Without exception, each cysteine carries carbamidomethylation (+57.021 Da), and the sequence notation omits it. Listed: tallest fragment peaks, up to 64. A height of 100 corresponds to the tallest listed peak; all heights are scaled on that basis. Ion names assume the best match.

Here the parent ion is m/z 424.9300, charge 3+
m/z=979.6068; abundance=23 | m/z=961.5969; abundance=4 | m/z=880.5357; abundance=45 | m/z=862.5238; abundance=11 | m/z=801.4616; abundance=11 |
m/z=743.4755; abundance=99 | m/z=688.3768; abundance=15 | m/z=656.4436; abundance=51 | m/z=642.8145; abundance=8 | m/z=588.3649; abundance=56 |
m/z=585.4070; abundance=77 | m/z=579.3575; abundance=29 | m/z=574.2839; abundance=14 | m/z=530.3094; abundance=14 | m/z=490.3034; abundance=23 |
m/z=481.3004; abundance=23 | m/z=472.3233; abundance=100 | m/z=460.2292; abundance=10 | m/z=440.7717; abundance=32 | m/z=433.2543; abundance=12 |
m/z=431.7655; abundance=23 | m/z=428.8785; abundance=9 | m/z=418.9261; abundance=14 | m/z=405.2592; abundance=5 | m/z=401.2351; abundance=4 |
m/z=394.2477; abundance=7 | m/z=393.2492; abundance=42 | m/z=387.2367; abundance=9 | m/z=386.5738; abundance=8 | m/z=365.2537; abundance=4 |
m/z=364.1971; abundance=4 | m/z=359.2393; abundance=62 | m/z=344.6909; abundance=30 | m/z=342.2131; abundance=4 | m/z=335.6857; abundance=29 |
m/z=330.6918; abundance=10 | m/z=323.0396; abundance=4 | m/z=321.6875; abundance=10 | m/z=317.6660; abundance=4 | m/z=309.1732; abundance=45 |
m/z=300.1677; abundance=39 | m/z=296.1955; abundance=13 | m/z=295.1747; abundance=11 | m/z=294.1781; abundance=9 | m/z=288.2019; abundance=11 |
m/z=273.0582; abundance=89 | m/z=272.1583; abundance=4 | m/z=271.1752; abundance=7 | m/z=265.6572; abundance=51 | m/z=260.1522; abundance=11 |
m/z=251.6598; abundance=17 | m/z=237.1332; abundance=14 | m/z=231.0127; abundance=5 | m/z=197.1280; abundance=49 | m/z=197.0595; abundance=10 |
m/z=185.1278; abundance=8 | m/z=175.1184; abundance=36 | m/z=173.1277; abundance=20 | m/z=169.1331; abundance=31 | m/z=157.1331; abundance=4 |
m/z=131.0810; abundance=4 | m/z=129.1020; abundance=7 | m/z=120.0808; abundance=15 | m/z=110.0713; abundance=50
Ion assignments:
- imm(H), 110.0713
- int AL-CO, 157.1331
- int PV-CO, 169.1331
- y1, 175.1184
- int AL, 185.1278
- int PV, 197.1280
- int VH, 237.1332
- b5++, 265.6572
- y2-NH3, 271.1752
- int SAL, 272.1583
- y2, 288.2019
- b3, 294.1781
- int PVV, 296.1955
- b6-H2O++, 300.1677
- b6++, 309.1732
- b7-H2O++, 335.6857
- y3-NH3, 342.2131
- b7++, 344.6909
- y3, 359.2393
- a4, 365.2537
- b4, 393.2492
- b8++, 401.2351
- precursor-H2O+++, 418.9261
- y8-H2O++, 431.7655
- int PVVH, 433.2543
- y8++, 440.7717
- y4, 472.3233
- y9-H2O++, 481.3004
- y9++, 490.3034
- b5, 530.3094
- y11-H2O++, 579.3575
- y5, 585.4070
- y11++, 588.3649
- y6, 656.4436
- b7, 688.3768
- y7, 743.4755
- b8, 801.4616
- y8-H2O, 862.5238
- y8, 880.5357
- y9-H2O, 961.5969
- y9, 979.6068
Sequence: PPVVHSALLALR
Confidence: 99%
Other possibilities: none
Monoisotopic mass: 1271.7714 Da; Error: -2.5 ppm; Share of listed intensity explained: 81%; Backbone bonds with an ion: 10 of 11; Organism: Homo sapiens; Measured neutral mass: 1271.768 Da

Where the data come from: The sample comes from Homo sapiens. Fragmentation mode: HCD.